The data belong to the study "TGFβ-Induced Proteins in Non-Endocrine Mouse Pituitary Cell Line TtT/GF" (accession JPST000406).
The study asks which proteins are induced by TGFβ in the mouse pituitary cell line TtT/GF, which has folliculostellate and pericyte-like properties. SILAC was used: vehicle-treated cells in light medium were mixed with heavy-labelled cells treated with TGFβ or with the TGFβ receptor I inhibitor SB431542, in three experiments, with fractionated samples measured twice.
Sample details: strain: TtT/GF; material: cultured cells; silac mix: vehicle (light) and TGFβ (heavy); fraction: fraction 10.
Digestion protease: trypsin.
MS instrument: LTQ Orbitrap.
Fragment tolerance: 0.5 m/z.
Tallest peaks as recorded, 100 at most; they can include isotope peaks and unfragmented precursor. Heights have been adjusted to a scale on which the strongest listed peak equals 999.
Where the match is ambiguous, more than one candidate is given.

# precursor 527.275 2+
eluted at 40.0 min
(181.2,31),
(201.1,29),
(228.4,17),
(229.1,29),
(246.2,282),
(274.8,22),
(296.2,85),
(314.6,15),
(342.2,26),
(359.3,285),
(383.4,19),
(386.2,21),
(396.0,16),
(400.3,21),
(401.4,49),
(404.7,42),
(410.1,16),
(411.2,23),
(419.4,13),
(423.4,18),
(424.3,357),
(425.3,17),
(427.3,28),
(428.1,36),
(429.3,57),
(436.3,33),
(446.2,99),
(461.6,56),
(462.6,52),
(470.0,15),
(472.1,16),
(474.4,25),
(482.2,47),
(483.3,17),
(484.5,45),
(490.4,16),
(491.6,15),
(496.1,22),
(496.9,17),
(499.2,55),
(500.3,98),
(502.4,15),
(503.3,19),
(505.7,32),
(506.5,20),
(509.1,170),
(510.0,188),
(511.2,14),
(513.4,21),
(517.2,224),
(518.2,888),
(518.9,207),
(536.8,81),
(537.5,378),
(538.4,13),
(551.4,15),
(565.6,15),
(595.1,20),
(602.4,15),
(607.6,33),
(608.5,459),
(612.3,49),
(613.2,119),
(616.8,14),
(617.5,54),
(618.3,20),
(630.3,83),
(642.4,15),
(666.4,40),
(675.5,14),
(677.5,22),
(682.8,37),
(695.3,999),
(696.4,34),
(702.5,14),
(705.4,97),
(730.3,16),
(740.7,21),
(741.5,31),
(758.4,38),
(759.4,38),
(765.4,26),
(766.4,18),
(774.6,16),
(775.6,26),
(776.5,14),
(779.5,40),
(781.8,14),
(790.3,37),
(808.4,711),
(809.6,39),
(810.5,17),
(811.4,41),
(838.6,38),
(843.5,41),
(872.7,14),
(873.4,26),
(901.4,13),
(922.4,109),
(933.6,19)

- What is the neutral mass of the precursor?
  1052.535 Da, i.e. (m/z − 1.00728) × 2.

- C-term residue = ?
  R (arginine).

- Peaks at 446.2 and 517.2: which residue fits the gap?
  For a gap of 71.0, the match is alanine (A), with residue mass 71.0.

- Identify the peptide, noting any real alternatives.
  1) MNLSAIQDR(+6) 99%

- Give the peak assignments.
  y6 695.3
precursor-H2O++ 518.2
y7 808.4
y5 608.5
y4 537.5
y3 424.3
b3 359.3
b2 246.2
b5 517.2
b6-NH3 613.2
y8 922.4
b4 446.2
b5-NH3 500.3
y2 296.2
b6 630.3
b4-NH3 429.3
b5-H2O 499.2
b6-H2O 612.3
y7 isotope 809.6
b7 758.4
y6 isotope 696.4
b7-NH3 741.5
y1 181.2
b2-NH3 229.1
b8 873.4
b3-NH3 342.2
y6-H2O 677.5
y3 isotope 425.3
y4 isotope 538.4